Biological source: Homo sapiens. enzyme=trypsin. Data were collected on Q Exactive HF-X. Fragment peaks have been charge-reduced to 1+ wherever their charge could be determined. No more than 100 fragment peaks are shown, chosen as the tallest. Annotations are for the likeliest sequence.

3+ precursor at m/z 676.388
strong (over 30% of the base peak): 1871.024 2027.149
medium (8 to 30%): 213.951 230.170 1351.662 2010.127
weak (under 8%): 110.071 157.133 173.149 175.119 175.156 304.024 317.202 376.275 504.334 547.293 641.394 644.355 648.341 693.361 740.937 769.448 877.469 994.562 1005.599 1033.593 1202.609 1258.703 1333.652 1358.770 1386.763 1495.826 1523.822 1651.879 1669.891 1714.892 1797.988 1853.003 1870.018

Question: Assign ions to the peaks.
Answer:
* 376.28 = y1
* 504.33 = y2
* 641.39 = y3
* 769.45 = y4
* 994.56 = y6
* 740.94 = y8²⁺
* 317.20 = b1
* 547.29 = b3
* 1033.59 = b5
* 1258.70 = b7
* 1386.76 = b8
* 1523.82 = b9
* 1651.88 = b10
* 1005.60 = a5
* 1358.77 = a8
* 1495.83 = a9
* 2027.15 = prec
* 110.07 = imm H
* 230.17 = tag ion

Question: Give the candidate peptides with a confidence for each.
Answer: (+229.16)-STEEK(+229.16)PQQHQK(+229.16)
Reliability: almost certain